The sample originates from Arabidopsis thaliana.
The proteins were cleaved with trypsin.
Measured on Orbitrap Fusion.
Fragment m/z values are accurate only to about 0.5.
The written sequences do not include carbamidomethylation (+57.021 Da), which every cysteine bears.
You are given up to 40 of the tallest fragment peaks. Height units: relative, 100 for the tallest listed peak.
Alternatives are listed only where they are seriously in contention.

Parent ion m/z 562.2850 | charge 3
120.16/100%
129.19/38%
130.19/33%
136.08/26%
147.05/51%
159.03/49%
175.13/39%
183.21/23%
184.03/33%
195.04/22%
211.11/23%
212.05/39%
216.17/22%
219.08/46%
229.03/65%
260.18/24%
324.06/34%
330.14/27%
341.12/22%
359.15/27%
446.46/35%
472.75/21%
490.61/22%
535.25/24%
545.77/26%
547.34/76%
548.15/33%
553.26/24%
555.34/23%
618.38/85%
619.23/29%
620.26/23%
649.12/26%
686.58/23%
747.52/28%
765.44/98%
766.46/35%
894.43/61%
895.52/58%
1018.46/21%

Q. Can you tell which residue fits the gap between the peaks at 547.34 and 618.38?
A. Observed difference: 71.04. Matching residue: alanine (A). Residue mass: 71.04.

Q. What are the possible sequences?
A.
* RTTSSGYWKATGVDR (confidence 99%)

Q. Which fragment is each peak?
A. a1 129.19, immonium Y 136.08, immonium W 159.03, y1 175.13, y3(2+) 195.04, b3-H2O 341.12, b3 359.15, y4 or b4 446.46, y5 547.34, y5 iso1 548.15, y6 618.38, y6 iso1 619.23, b12(2+) 649.12